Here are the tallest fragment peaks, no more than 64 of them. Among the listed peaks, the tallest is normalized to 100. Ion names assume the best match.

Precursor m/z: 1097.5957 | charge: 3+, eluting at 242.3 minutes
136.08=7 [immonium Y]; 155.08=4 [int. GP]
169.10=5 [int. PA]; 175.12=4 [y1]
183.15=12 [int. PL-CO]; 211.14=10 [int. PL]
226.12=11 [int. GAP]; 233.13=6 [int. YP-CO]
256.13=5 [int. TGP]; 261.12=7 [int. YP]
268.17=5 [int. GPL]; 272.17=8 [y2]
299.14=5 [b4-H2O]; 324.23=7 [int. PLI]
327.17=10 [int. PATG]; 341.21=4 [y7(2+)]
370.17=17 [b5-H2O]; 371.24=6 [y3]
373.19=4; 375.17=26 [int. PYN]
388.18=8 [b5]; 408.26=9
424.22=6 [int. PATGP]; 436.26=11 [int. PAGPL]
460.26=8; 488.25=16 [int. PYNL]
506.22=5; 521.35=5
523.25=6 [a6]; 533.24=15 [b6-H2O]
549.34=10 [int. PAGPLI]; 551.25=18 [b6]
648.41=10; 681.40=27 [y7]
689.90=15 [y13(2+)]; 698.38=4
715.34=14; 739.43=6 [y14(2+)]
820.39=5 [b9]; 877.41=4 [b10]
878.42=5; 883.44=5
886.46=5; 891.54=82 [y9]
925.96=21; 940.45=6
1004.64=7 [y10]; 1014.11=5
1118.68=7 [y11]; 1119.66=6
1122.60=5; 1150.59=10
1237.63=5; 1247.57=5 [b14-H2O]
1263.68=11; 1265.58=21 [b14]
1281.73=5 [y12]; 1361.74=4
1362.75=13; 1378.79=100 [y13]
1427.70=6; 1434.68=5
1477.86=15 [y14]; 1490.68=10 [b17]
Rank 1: SATGAYPATGPYGAPAGPLIVPYNLPLPGGVVPR
Confidence: 90%
Mods: none
Formula: C154H236N38O42
Calculated mass: 3289.7499 Da
Backbone bonds with an ion: 16 of 33
Protein match: Galectin-3 (LGALS3, P17931)
Position in protein: 96-129
Precursor neutral mass: 3289.765 Da
Order not fixed by the main ion series: S1-A5, P7-T9, P11-A14, P15-G17, P18-I20, P26-L27, P28-V31

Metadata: Biological source: Homo sapiens. Sample details: material: cell line; strain: OVISE. Which fragmentation method? HCD.